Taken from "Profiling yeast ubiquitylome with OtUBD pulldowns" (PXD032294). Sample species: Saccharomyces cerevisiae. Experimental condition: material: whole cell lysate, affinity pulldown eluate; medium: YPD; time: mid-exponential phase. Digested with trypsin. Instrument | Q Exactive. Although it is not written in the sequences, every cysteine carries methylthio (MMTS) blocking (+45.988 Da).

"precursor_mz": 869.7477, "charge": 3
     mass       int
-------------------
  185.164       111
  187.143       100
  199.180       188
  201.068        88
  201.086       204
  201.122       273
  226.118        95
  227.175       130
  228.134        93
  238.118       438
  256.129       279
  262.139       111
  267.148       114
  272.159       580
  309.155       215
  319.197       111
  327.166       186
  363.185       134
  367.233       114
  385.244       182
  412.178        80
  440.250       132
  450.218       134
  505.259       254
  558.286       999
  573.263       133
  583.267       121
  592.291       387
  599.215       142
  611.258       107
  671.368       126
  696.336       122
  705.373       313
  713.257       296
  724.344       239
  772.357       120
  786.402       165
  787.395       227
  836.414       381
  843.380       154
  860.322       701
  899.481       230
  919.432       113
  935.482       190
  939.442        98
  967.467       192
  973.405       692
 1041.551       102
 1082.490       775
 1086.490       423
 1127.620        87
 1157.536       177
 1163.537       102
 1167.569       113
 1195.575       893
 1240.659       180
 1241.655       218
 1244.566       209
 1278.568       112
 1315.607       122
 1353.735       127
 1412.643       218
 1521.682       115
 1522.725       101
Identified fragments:
- y2, 262.14
- y3, 363.19
- y4, 450.22
- y5, 599.22
- y6, 713.26
- y7, 860.32
- y8, 973.41
- y9, 1086.49
- y10, 1157.54
- y11, 1244.57
- y12, 1315.61
- y13, 1412.64
- b4, 611.26
- b5, 724.34
- b8, 967.47
- b9, 1082.49
- b10, 1195.58
- a4, 583.27
- PAS-H2O internal, 238.12
- PAS internal, 256.13
- SAI internal, 272.16
- PASA internal, 327.17
- SAIL internal, 385.24
- PASAI internal, 440.25
Leading candidate: YFYHLSGVDIPASAILFNCSTDK (prob. 0.99)
Theoretical neutral mass: 2606.2185 Da
Error: +1.0 ppm
Share of listed intensity explained: 51%
Bond coverage: 16 of 22
Measured neutral mass: 2606.221 Da
Stretches of unproven order: Y1-H4, S6-V8, D22-K23